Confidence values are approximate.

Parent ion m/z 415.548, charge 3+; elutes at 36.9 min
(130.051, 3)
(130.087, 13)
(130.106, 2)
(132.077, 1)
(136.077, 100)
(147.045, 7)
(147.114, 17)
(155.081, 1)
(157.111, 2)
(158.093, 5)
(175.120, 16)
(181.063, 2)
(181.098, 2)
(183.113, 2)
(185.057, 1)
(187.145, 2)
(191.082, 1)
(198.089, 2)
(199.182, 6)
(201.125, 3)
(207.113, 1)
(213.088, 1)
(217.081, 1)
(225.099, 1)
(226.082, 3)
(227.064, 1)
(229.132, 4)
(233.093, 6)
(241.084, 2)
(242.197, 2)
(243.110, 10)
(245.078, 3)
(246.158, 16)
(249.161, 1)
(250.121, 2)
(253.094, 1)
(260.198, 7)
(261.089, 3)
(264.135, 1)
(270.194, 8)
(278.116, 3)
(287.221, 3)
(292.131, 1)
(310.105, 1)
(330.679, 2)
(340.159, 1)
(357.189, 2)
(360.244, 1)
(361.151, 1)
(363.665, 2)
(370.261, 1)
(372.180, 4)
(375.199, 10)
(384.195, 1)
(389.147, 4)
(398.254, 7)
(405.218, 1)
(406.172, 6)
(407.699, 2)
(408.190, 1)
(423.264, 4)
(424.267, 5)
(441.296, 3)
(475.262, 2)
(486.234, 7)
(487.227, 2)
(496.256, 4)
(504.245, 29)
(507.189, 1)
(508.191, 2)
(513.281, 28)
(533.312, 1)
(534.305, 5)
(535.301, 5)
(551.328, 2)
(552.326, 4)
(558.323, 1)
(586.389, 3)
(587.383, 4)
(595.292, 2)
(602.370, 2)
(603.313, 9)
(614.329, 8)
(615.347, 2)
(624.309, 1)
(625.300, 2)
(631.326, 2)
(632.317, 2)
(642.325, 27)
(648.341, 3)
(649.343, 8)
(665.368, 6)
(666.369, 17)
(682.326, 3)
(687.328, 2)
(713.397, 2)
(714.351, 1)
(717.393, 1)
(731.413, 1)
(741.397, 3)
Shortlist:
  RLQDEVEEAR - 99%
Molecular formula: C50H85N17O20
Calculated mass: 1243.6157 Da
Bond coverage: 8 of 9
Observed mass: 1243.622 Da
Annotation: {"157.111": "y1-H2O", "158.093": "y1-NH3", "175.120": "y1", "229.132": "y2-NH3", "242.197": "a2", "246.158": "y2", "270.194": "b2", "357.189": "y3-H2O", "370.261": "a3", "375.199": "y3", "398.254": "b3", "486.234": "y4-H2O", "496.256": "b4-NH3", "504.245": "y4", "513.281": "b4", "603.313": "y5", "614.329": "a5", "624.309": "b5-H2O", "625.300": "b5-NH3", "642.325": "b5", "713.397": "a6", "714.351": "y6-H2O", "741.397": "b6"}

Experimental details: Organism of origin: Bombyx mori. Proteolysis: trypsin. MS instrument: Orbitrap Exploris 480 | fragmentation: HCD.